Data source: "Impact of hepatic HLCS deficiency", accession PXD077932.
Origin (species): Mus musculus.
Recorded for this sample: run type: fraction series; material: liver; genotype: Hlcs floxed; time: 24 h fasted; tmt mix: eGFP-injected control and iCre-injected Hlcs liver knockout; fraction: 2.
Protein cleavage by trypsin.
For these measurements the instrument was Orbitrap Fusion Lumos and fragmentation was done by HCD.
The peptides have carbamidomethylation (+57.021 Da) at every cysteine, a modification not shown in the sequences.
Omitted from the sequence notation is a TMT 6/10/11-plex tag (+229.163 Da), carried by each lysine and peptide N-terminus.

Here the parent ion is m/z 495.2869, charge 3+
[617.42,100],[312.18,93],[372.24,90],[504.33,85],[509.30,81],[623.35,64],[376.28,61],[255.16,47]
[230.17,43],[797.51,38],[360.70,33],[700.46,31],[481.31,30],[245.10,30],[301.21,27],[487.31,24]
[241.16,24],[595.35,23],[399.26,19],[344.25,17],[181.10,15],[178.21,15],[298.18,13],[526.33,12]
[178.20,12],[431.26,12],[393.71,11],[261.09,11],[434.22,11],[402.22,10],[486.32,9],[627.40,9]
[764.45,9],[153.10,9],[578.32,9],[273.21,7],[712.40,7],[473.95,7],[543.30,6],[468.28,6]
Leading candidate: AAHNPM[Oxidation]IQK - 0.99
Monoisotopic mass: 1482.8383 Da
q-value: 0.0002
Labelled peaks: intact tag = 230.17, int. PM[Oxidation] = 245.10, b3(2+) = 255.16, a1 = 273.21, b1 = 301.21, b4(2+) = 312.18, a2 = 344.25, b5(2+) = 360.70, b2 = 372.24, y1 = 376.28, y5-CH4SO(2+) = 399.26, y5(2+) = 431.26, b6(2+) = 434.22, precursor-CH4SO(3+) = 473.95, a3 = 481.31, y2-H2O = 486.32, y2-NH3 = 487.31, y2 = 504.33, b3 = 509.30, a4 = 595.35, y3 = 617.42, b4 = 623.35, y4-CH4SO = 700.46, y4 = 764.45, y5-CH4SO = 797.51